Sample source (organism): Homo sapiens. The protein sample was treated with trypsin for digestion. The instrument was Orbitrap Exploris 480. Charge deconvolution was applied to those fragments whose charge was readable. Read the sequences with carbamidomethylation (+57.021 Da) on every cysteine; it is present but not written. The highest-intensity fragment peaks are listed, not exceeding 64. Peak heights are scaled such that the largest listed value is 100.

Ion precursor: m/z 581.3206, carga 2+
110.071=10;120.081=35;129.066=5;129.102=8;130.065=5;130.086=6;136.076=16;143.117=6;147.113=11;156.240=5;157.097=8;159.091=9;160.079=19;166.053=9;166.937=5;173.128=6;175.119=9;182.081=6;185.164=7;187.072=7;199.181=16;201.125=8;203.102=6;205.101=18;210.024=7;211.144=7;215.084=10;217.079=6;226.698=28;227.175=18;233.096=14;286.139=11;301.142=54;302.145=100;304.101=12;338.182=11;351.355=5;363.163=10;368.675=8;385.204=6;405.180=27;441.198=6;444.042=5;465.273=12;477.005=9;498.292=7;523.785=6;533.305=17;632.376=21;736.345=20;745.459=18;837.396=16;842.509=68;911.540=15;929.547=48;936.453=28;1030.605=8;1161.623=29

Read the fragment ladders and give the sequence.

For the precursor at m/z 581.3206 in charge state 2+, the neutral mass is 1160.627 Da.

The y ladder begins at 19.018 (water plus a proton) and is read from the C-terminus:
y1 147.113: +128.095 = K
y? 533.305: +386.192 = a gap, not read here
y? 632.376: +99.071 = V
y? 745.459: +113.083 = L/I
y? 842.509: +97.050 = P
y? 929.547: +87.038 = S
y? 1030.605: +101.058 = T
The whole peptide (MH+) lies 131.03 above the last y ion, matching M

Putting the steps together: MTSPLV{386.192}K. This is not a full sequence. Each L may be isoleucine.

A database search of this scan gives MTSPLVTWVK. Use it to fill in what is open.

TWV accounts for the 386.192 gap (calc. 386.195).
The peptide's calculated mass is 1160.626 Da.

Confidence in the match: 0.99
Explained peaks: y7 (842.509), y8 (929.547), y5 (632.376), y6 (745.459), a2 (205.101), y4 (533.305), y8-H2O (911.540), b2 (233.096), y8²⁺ (465.273), TSP internal (286.139), y1 (147.113), b2-H2O (215.084), immonium W (159.091), y1-H2O (129.102), y9 (1030.605), y1-NH3 (130.086)